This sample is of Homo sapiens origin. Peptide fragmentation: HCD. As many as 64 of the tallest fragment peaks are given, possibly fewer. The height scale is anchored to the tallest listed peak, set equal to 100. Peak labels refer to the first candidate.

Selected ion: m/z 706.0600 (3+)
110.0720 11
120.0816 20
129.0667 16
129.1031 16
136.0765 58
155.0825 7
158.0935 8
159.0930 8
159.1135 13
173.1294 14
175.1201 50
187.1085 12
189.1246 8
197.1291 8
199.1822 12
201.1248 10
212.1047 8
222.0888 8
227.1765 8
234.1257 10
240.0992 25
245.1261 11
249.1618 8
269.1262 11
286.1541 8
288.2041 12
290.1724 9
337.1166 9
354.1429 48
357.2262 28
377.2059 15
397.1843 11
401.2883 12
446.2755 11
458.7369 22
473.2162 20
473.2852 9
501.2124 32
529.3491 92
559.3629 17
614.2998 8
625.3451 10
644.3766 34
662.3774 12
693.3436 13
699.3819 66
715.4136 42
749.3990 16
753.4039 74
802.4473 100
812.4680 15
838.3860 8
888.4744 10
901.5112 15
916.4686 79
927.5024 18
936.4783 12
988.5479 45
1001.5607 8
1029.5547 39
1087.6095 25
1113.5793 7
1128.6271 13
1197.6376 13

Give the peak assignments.
175.1201,y1 +R
288.2041,y2 +L
401.2883,y3 +I
529.3491,y5 +GA
644.3766,y6 +D
715.4136,y7 +A
802.4473,y8 +S
901.5112,y9 +V
988.5479,y10 +S
1087.6095,y11 +V
357.2262,b3 +RIS
625.3451,b6 +PGN
753.4039,b7 +Q
377.2059,b7 2+
916.4686,b8 +Y
458.7369,b8 2+
1029.5547,b9 +I
1128.6271,b10 +V
158.0935,y1-NH3
1197.6376,b11-H2O
888.4744,a8
1001.5607,a9
129.0667,internal GA
155.0825,internal PG
159.1135,internal VS-CO
173.1294,internal IS-CO
187.1085,internal VS
199.1822,internal IL-CO
201.1248,internal IS
227.1765,internal IL
269.1262,internal PGN
397.1843,internal PGNQ
136.0765,imm. Y

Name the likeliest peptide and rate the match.
RISPGNQYIVSVSADGAILR 99%